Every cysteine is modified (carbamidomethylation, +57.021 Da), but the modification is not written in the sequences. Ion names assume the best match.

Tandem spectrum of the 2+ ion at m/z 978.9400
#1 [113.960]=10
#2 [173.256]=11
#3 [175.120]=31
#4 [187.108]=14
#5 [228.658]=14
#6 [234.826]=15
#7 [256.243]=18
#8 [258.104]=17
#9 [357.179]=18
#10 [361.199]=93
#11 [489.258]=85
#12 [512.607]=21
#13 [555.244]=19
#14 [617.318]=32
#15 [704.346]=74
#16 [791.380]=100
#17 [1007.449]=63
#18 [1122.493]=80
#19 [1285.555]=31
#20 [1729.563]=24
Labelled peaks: 175.120 y1+ | 361.199 y2+ | 489.258 y3+ | 617.318 y4+ | 704.346 y5+ | 791.380 y6+ | 1007.449 y8+ | 1122.493 y9+ | 1285.555 y10+ | 187.108 b2+ | 357.179 internal LDQ
Candidate peptides:
* VSLDQEYDSESSQQWR	probable
Modifications: none
Calculated monoisotopic mass: 1955.8497 Da
Explained intensity: 81%
Bonds covered: 10 of 15
Protein: Trafficking protein particle complex subunit 8 (TRAPPC8, Q9Y2L5)
Observed mass: 1955.865 Da

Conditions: Species: Homo sapiens. Fragmentation = HCD.